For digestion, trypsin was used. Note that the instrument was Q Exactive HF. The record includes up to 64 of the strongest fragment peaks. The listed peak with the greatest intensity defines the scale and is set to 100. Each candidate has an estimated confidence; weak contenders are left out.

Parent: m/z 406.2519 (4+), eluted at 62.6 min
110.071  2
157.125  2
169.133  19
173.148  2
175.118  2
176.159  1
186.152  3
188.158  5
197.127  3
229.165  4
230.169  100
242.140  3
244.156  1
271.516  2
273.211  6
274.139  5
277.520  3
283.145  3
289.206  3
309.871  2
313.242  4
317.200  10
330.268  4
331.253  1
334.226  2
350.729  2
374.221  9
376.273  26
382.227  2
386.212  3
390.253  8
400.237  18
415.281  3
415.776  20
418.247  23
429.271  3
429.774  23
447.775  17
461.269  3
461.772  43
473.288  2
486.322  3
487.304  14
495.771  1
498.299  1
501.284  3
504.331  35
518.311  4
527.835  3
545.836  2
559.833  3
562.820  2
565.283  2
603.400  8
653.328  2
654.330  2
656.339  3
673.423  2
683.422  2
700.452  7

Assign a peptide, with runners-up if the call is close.
(tmt)-STM(ox)K(tmt)PVQK(tmt) (confident)

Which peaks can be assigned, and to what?
int(PV-CO)	169.133
int(PV)	197.127
whole tag	230.169
y2-NH3(2+)	244.156
a1	289.206
b1	317.200
y4(2+)	350.729
y1	376.273
a2	390.253
b2-H2O	400.237
b2	418.247
b4(2+)	461.772
y2-H2O	486.322
y2-NH3	487.304
b3-CH4SO	501.284
y2	504.331
b6(2+)	559.833
b3	565.283
y3	603.400
y4-NH3	683.422
y4	700.452